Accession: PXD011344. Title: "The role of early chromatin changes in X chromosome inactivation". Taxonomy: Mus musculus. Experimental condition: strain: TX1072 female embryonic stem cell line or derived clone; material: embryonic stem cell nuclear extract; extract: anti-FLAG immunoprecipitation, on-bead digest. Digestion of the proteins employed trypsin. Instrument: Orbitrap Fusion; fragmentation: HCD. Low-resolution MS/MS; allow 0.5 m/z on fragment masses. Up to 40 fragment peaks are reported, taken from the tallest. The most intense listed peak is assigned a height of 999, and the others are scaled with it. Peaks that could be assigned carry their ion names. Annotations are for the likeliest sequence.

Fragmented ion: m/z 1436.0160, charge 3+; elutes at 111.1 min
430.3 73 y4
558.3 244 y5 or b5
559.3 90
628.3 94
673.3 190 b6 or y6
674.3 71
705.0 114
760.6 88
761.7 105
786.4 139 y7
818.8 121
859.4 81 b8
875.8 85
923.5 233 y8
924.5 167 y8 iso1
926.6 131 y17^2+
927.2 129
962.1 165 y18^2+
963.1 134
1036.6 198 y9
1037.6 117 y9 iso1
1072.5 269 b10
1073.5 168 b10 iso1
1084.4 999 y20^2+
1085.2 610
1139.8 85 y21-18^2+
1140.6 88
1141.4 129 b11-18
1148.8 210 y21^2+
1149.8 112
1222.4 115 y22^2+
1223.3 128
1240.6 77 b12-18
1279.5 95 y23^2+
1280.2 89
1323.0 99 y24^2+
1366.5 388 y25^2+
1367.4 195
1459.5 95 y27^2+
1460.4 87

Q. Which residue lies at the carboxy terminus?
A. Arginine (R).

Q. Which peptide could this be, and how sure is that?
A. VSEQNDADNVSVMSVSSNFEPFATDDLGNTVIHLDQALAR (0.99)

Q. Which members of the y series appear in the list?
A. y4, y7, y8, y9, y17, y18, y20, y21, y22, y23, y24, y25 and y27.